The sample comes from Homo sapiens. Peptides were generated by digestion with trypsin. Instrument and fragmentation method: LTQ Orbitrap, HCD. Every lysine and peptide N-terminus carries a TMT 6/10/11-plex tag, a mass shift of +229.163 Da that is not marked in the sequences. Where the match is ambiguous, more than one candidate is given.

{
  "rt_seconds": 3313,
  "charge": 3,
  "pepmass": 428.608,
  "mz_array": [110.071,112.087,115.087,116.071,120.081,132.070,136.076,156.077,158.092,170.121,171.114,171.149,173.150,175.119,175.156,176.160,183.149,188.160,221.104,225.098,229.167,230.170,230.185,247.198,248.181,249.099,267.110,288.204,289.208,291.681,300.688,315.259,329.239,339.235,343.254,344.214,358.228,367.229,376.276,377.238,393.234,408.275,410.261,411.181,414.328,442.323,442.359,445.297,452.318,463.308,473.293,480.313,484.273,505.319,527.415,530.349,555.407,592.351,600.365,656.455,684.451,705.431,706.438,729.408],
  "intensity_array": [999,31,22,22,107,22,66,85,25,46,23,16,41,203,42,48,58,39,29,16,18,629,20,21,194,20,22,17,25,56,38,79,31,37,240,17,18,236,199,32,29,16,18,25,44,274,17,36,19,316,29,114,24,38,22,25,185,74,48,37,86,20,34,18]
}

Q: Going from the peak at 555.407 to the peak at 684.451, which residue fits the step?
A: Between the peaks lies a gap of 129.044, matching glutamate (E), for which the residue mass is 129.043.

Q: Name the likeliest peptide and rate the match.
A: LVLEHSK - near certain

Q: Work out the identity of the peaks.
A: [(110.071, "imm. H"), (225.098, "int(HS)"), (230.170, "intact tag"), (249.099, "int(EH-H2O)"), (267.110, "int(EH)"), (291.681, "y3-H2O++"), (300.688, "y3++"), (315.259, "a1+"), (343.254, "b1+"), (376.276, "y1+"), (414.328, "a2+"), (442.323, "b2+"), (445.297, "y2-H2O+"), (463.308, "y2+"), (527.415, "a3+"), (555.407, "b3+"), (600.365, "y3+"), (656.455, "a4+"), (684.451, "b4+"), (729.408, "y4+")]

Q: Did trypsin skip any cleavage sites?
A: It has none.

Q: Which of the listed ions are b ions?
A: b1, b2, b3 and b4.

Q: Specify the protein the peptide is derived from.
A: Protein virilizer homolog (VIRMA, Q69YN4), residues 1459 to 1465.

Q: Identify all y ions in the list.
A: y1, y2, y3 and y4.